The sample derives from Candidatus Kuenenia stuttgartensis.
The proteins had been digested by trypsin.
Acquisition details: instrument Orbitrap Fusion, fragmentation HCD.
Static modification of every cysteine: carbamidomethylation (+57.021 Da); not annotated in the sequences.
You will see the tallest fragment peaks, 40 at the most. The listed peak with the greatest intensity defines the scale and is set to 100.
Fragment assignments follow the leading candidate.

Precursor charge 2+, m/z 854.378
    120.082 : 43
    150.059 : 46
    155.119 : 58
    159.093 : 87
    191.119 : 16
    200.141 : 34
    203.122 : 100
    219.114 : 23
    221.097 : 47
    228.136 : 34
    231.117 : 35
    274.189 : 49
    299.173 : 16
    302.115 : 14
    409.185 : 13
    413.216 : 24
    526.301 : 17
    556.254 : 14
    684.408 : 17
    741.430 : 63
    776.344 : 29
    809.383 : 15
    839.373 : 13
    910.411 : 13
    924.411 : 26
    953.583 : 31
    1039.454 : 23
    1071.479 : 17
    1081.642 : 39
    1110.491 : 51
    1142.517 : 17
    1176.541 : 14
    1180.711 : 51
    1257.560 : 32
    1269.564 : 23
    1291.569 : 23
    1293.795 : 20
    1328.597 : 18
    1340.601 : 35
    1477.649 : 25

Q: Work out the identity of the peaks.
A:
  150.059 y1
  221.097 y2
  776.344 y7
  1176.541 y11
  1291.569 y12
  1477.649 y13
  231.117 b2
  1269.564 b11
  1340.601 b12
  203.122 a2
  191.119 int AF-CO
  219.114 int AF
  302.115 int WD
  409.185 int HAEA
  120.082 F immonium
  159.093 W immonium

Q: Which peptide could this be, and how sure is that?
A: {"VMWDTDAIHAEAFAM": "very strong"}

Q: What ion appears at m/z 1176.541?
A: The ion at m/z 1176.541 is y11, corresponding to the last 11 residues (TDAIHAEAFAM), charge 1+.

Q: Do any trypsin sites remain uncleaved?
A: None.